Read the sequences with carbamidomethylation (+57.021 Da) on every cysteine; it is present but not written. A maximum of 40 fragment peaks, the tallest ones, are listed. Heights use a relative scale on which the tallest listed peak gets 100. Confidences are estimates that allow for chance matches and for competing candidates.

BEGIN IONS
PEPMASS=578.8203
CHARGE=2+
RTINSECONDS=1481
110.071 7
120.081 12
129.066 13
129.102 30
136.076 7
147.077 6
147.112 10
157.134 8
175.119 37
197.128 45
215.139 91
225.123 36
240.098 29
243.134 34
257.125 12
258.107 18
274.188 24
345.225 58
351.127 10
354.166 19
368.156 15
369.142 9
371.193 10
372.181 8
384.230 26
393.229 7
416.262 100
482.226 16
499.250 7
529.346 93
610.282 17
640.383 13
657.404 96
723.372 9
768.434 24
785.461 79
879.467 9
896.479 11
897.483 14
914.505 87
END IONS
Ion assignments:
175.119: y1
215.139: a2
225.123: b2-H2O
240.098: internal EQ-H2O
243.134: b2
257.125: internal QQ
258.107: internal EQ
274.188: y2
345.225: y3
354.166: b3-H2O
371.193: internal LEQ
372.181: b3
416.262: y4
482.226: b4-H2O
499.250: internal LEQQ
529.346: y5
610.282: b5-H2O
640.383: y6-NH3
657.404: y6
723.372: b6-H2O
768.434: y7-NH3
785.461: y7
897.483: y8-NH3
914.505: y8
First choice: ELEQQLAAVR (99%)
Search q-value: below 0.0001
Protein match: Sesquipedalian-1 (PHETA1, Q8N4B1)
Protein positions: 122-131
Organism: Homo sapiens
Residues whose order the peaks leave open: E1-L2

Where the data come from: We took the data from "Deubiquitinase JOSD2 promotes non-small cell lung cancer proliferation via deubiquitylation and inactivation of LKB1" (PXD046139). Origin (species): Homo sapiens. Conditions of this sample: material: cell lysate affinity pull-down. Proteolysis was carried out with trypsin. The instrument in this experiment was Q Exactive Plus; ions were fragmented by HCD.